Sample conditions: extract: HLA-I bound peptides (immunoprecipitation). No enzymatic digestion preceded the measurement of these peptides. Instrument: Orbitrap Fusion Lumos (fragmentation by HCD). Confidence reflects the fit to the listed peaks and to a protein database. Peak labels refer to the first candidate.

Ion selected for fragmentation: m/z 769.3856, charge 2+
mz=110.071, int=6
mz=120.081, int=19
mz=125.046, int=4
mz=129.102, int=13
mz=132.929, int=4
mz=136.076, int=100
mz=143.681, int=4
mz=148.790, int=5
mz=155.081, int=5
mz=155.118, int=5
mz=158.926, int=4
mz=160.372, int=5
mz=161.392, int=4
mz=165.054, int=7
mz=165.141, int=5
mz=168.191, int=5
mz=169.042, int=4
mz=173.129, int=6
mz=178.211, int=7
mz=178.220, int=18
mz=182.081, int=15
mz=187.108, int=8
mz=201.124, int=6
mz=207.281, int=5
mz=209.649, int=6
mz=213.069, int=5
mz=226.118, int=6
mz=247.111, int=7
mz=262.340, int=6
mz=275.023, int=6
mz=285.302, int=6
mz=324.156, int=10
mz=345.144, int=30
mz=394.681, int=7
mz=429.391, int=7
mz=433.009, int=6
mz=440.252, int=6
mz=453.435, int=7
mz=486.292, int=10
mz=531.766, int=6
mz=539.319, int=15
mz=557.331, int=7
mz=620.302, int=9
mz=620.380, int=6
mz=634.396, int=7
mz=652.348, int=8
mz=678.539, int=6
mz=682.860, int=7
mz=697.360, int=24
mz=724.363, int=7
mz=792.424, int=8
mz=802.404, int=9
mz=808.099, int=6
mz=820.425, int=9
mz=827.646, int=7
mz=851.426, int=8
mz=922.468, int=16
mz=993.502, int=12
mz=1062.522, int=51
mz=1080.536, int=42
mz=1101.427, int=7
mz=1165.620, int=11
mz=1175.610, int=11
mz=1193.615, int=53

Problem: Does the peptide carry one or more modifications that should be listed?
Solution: No, there is none to report.

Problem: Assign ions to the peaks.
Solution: y1 182.081, y2 345.144, b6 697.360, b8 851.426, b9 922.468, b10 993.502, b11 1080.536, b12 1193.615, b11-H2O 1062.522, b12-H2O 1175.610, a12 1165.620, internal PG 155.081, internal SL-CO 173.129, internal SL 201.124, internal PGA 226.118, internal PPE 324.156, Imm-Y 136.076

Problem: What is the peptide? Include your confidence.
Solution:
1. LPYPPEPGAASLYY (prob. 0.99)